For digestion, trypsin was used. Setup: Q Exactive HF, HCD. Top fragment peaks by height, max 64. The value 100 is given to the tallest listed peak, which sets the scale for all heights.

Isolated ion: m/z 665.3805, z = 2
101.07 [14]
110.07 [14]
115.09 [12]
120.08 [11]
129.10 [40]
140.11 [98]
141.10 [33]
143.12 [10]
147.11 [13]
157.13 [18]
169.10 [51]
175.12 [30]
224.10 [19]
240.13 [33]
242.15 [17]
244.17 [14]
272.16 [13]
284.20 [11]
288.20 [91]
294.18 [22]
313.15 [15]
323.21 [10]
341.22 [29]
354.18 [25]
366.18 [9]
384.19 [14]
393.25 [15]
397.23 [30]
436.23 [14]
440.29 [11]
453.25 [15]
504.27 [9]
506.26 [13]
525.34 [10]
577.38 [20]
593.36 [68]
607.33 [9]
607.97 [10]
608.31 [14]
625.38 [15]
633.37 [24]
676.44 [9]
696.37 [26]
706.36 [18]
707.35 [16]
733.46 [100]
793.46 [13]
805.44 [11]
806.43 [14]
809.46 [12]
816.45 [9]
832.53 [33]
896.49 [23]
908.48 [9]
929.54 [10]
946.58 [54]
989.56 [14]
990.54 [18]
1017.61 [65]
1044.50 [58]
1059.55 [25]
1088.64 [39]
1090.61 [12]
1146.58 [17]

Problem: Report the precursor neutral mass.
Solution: 1328.746 Da; that is (m/z − 1.00728) times 2.

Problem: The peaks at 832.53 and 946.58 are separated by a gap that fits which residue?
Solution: Gap of 114.05 observed, consistent with residue mass 114.04 for asparagine (N).

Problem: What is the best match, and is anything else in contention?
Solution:
#1 GSPAANVGVK(+56.03)VFK | fairly high

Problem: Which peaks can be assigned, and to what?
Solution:
| m/z | ion |
|---|---|
| 147.11 | y1 |
| 294.18 | y2 |
| 393.25 | y3 |
| 577.38 | y4 |
| 676.44 | y5 |
| 733.46 | y6 |
| 832.53 | y7 |
| 946.58 | y8 |
| 1017.61 | y9 |
| 1088.64 | y10 |
| 593.36 | y11²⁺ |
| 313.15 | b4 |
| 384.19 | b5 |
| 129.10 | y1-H2O |
| 929.54 | y8-NH3 |
| 224.10 | b3-H2O |
| 366.18 | b5-H2O |
| 240.13 | int(PAA) |
| 341.22 | int(GVK(+56.03)) |
| 354.18 | int(PAAN) |
| 440.29 | int(VGVK(+56.03)) |
| 453.25 | int(PAANV) |
| 120.08 | Imm-F |

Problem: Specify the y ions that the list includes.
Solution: y1, y2, y3, y4, y5, y6, y7, y8, y9, y10 and y11.

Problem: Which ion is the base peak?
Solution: The identity of the m/z 733.46 peak is y6: the last 6 residues (GVKVFK), charge 1+.